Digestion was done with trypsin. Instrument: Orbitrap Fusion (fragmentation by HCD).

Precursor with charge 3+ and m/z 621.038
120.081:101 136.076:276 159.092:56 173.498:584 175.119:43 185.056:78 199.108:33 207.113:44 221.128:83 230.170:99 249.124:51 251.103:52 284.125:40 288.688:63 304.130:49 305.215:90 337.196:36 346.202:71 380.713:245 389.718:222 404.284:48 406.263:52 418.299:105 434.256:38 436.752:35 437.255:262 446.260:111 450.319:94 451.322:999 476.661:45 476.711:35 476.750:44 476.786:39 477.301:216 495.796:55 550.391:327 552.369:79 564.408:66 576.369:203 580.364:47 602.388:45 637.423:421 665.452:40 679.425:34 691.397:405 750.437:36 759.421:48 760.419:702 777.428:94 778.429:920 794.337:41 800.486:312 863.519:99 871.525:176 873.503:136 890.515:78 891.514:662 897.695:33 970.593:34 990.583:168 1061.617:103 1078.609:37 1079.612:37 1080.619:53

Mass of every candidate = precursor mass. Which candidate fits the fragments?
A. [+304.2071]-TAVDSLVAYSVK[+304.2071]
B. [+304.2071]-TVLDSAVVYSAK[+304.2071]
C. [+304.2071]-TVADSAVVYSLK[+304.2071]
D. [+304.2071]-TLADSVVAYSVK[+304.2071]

Candidate A.

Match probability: 99%
Interpreted peaks:
- imm Y, 136.08
- int(YS), 251.10
- intact tag, 305.22
- b1, 406.26
- y1, 451.32
- b2, 477.30
- y2, 550.39
- b3, 576.37
- y3, 637.42
- b4, 691.40
- a5, 750.44
- b5-H2O, 760.42
- b5, 778.43
- y4, 800.49
- a6, 863.52
- y5, 871.53
- b6-H2O, 873.50
- b6, 891.51
- y6, 970.59
- b7, 990.58
- b8, 1061.62